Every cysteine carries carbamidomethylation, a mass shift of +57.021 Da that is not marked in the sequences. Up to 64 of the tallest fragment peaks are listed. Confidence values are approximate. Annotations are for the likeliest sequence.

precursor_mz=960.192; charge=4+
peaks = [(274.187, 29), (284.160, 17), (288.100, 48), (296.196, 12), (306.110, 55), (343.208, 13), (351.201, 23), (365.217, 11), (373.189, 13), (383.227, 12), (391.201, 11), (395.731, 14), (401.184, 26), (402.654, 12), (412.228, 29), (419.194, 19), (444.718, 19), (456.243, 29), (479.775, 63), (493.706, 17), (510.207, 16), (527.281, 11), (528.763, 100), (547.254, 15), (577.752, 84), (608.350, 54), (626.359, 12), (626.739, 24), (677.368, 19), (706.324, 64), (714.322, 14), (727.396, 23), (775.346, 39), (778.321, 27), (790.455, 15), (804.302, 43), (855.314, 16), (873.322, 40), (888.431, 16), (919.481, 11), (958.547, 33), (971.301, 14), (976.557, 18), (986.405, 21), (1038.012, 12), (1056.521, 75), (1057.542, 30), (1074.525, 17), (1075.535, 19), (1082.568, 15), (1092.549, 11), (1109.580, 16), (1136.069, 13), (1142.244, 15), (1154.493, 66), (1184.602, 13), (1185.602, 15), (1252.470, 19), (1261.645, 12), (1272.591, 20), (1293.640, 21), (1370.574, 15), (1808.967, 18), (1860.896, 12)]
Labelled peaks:
y(2) +VR	274.19
y(6)	804.30
y(6) 2+	402.65
y(7) +S[+79.9663]	971.30
y(10) +PAI	1252.47
y(10) 2+	626.74
b(3) +AM[+15.9949]S	306.11
b(4) +L	419.19
b(5) +Q	547.25
b(7) +CA	778.32
b(19) 2+	1038.01
b(21) 2+ +PV	1136.07
b(22) 2+ +V	1185.60
b(24) 2+ +SE	1293.64
y(3)-H3PO4	343.21
y(4)-H3PO4	510.21
y(6)-H3PO4	706.32
y(7)-H3PO4	873.32
y(8)-H3PO4	986.41
y(8)-H3PO4 2+	493.71
y(10)-H3PO4	1154.49
y(10)-H3PO4 2+	577.75
y(12)-H3PO4	1370.57
b(3)-H2O	288.10
b(4)-H2O	401.18
b(7)-CH4SO	714.32
a(4)	391.20
int(SPV)	284.16
int(PVV)	296.20
int(SPVV)	383.23
int(PTEK)	456.24
Top candidate: AM[+15.9949]SLQCAPTEKPLSDTIKSPVVSEPAIS[+79.9663]PVS[+79.9663]S[+79.9663]VR
How sure: good, 90%
Modifications: oxidation on M2, phosphorylation on S28, phosphorylation on S31 and phosphorylation on S32; Elemental formula: C154H264N41O62P3S2; Calculated monoisotopic mass: 3836.7420 Da; Cleavages seen: 11 of 33; Observed mass: 3836.739 Da; Order taken from the database: A1-S3, C6-A7, P8-S19, P20-V21, S23-E24, P25-I27, P29-S32, V33-R34

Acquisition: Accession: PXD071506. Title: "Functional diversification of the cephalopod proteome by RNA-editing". The study covers Homo sapiens and Doryteuthis pealeii. Proteolysis: trypsin. Acquisition: HCD on Orbitrap Exploris 480.